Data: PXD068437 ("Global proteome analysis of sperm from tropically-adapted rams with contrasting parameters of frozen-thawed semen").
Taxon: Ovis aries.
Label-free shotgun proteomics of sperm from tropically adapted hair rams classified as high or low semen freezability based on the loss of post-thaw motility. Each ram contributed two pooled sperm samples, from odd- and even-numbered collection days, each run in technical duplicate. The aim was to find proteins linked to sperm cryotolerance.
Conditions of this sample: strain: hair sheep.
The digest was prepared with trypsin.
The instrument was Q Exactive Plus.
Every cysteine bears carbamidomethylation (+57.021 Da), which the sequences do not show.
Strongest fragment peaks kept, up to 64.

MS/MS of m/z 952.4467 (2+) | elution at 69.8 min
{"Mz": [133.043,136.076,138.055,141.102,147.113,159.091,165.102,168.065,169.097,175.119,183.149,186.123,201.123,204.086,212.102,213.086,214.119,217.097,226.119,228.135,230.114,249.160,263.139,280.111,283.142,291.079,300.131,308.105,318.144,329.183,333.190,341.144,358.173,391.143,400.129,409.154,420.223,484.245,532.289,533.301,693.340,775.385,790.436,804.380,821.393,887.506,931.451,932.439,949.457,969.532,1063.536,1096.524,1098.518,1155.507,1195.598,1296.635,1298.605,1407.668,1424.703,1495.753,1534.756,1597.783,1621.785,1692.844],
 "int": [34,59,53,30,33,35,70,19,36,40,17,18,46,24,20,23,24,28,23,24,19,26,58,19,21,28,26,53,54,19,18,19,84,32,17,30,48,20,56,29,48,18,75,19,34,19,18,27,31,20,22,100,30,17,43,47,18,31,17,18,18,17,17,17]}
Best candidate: FCTAQTVFQQCLSWK (99%)
Calculated monoisotopic mass: 1902.8757 Da | Precursor error: +1.7 ppm | Explained intensity: 38% | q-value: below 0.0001 | Precursor neutral mass: 1902.879 Da | Order taken from the database: F1-C2
Peak assignments:
147.113: y1
333.190: y2
420.223: y3
533.301: y4
693.340: y5
821.393: y6
949.457: y7
1096.524: y8
1195.598: y9
1296.635: y10
1424.703: y11
1495.753: y12
308.105: b2
409.154: b3
804.380: y6-NH3
931.451: y7-H2O
932.439: y7-NH3
1407.668: y11-NH3
391.143: b3-H2O
280.111: a2
329.183: internal QTV
133.043: C(cam) immonium
159.091: W immonium